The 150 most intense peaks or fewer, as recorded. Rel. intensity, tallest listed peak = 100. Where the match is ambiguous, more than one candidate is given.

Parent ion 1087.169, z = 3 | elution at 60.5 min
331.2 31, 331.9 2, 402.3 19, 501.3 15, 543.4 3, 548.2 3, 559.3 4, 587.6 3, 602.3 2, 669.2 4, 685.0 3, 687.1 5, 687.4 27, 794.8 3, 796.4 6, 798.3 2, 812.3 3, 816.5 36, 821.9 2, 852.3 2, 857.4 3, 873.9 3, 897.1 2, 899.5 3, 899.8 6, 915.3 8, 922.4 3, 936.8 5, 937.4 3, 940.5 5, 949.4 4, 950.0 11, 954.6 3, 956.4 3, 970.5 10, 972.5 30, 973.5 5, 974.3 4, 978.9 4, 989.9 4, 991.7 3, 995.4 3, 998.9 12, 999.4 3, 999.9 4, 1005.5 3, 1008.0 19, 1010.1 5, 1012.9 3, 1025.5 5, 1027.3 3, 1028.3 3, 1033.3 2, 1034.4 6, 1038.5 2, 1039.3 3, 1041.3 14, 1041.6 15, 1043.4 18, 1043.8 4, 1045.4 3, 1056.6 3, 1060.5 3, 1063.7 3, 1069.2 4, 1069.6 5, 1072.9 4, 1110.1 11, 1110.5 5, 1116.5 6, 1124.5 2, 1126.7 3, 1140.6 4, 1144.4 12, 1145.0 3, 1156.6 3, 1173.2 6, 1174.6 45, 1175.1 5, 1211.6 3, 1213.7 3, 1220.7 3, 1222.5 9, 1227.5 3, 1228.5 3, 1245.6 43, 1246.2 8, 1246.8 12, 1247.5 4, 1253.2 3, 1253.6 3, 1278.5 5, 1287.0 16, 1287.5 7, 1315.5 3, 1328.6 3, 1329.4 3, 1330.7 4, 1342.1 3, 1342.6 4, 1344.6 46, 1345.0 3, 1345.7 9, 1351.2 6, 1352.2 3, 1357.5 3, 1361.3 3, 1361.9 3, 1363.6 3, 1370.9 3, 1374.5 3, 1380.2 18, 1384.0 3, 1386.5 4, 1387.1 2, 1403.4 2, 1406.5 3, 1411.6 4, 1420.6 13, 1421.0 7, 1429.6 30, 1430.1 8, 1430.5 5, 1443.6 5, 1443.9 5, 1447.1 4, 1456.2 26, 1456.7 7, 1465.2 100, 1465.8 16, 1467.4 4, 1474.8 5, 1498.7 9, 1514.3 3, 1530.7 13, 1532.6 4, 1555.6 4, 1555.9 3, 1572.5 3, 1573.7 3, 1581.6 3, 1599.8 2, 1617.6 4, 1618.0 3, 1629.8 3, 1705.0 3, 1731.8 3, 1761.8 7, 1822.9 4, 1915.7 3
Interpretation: SGTPTDKPDAAPDSSAGSSSVVASDGVEGEVAPSK (firm)
Explained intensity: 59%; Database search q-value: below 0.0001; From protein: Glycylpeptide N-tetradecanoyltransferase (AB1Y20_011640, A0AB34IHR2); Protein positions: 186-220; Taxon: Prymnesium parvum; Precursor neutral mass: 3258.485 Da
Assignments:
1465.2	b32^2+
1344.6	y14
1174.6	y12
1245.6	y13
816.5	y8
331.2	y3
1429.6	b31^2+
972.5	y10
687.4	y7 or b7
1456.2	b32-H2O^2+
1008.0	b22^2+
402.3	y4
1043.4	b23^2+
1380.2	b30^2+
1287.0	y28^2+ or b28^2+
1041.6	b11
501.3	y5
1530.7	y16
1420.6	b31-H2O^2+
998.9	b22-H2O^2+
1144.4	b25^2+
1110.1	y24^2+
970.5	b10
1222.5	b27^2+
1498.7	b16
915.3	y9
1761.8	y19
1351.2	y29^2+
973.5	y10 isotope
559.3	b6
1555.6	b17
1253.6	b13
821.9	b18^2+

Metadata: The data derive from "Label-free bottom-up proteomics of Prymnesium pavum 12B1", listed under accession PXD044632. Sampled organism(s): Prymnesium parvum. Sample details: strain: 12B1; material: lyophilized cell pellet; extract: tryptic peptides (urea/SDS lysate). The enzyme used for digestion was trypsin. The peptide ions were fragmented by CID; the mass spectrometer was Orbitrap Fusion. Fragments were measured at unit resolution, so match them within 0.5 m/z.